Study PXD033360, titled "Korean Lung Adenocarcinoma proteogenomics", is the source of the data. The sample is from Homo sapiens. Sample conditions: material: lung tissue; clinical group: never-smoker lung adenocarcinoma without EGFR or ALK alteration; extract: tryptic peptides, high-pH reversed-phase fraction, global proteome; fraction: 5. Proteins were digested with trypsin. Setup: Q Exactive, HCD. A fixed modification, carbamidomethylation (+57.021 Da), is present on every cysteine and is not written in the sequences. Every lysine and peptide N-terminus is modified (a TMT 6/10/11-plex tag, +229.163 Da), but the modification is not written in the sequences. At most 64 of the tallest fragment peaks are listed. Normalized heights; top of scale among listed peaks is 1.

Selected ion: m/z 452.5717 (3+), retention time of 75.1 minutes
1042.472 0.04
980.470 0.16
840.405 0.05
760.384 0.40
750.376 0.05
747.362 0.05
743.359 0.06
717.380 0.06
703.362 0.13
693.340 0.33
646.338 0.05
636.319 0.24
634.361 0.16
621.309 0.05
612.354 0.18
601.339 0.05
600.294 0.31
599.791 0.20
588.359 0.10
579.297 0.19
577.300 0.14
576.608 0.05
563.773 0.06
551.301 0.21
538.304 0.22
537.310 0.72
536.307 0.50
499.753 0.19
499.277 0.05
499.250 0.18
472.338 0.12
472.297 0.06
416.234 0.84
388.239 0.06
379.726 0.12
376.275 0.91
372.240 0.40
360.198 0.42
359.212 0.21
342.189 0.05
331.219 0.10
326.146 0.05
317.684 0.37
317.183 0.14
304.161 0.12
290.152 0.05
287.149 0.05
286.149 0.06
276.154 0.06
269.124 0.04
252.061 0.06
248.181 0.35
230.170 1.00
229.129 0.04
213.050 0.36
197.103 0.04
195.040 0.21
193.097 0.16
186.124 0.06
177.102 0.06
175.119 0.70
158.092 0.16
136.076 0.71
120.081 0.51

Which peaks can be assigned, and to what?
175.119 = y(1) +R | 360.198 = y(3) +GQ | 499.250 = y(9)(2+) | 359.212 = b(1) +E | 416.234 = b(2) +G | 579.297 = b(3) +Y | 636.319 = b(4) +G | 693.340 = b(5) +G | 840.405 = b(6) +F | 158.092 = y(1)-NH3 | 286.149 = y(2)-NH3 | 342.189 = y(3)-H2O | 499.277 = y(4)-NH3 | 646.338 = y(5)-NH3 | 703.362 = y(6)-NH3 | 760.384 = y(7)-NH3 | 980.470 = y(9)-NH3 | 331.219 = a(1) | 388.239 = a(2) | 551.301 = a(3) | 120.081 = F immonium | 136.076 = Y immonium | 230.170 = whole tag | 499.753 = y(9)(2+) 13C

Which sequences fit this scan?
EGYGGFRGQR, 0.99

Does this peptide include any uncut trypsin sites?
1: after R7.

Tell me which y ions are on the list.
y1, y3 and y9.